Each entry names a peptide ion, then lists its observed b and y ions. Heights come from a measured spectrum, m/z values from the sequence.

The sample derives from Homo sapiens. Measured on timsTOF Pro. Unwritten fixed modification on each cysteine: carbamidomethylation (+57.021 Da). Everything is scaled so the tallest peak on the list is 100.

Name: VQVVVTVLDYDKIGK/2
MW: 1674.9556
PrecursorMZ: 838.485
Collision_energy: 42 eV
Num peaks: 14
228.134 30 b2
327.203 100 b3
426.271 20 b4
445.313 19 y4
560.340 23 y5
626.387 18 b6
723.404 4 y6
725.456 8 b7
838.430 26 y7
951.515 5 y8
1050.583 5 y9
1151.631 14 y10
1250.699 13 y11
1448.836 19 y13

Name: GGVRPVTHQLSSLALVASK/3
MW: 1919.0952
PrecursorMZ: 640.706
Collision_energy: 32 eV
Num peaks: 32
234.145 23 y2
305.182 28 y3
334.198 15 b7++
370.220 12 b4
402.727 36 b8++
404.250 32 y4
438.263 10 y9++
466.757 100 b9++
467.272 4 b5
517.334 23 y5
523.299 75 b10++
566.341 10 b6
566.815 57 b11++
588.372 37 y6
610.331 45 b12++
627.364 14 y12++
666.873 73 b13++
667.389 77 b7
677.888 23 y13++
701.456 21 y7
702.391 59 b14++
758.933 38 b15++
788.488 47 y8
804.448 66 b8
808.468 39 b16++
843.986 45 b17++
875.520 22 y9
932.506 12 b9
988.604 58 y10
1045.590 9 b10
1116.662 5 y11
1132.622 12 b11

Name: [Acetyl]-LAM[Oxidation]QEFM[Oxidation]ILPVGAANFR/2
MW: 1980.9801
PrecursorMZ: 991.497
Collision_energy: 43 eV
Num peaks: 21
227.139 39 b2
322.187 14 y2
374.174 53 b3
436.230 39 y3
502.233 57 b4
507.267 35 y4
578.305 40 y5
631.276 61 b5
635.326 80 y6
734.394 33 y7
778.344 43 b6
831.447 100 y8
925.379 22 b7
944.531 19 y9
1038.464 47 b8
1057.615 15 y10
1151.547 33 b9
1204.651 40 y11
1248.600 7 b10
1351.719 8 y12
1480.762 38 y13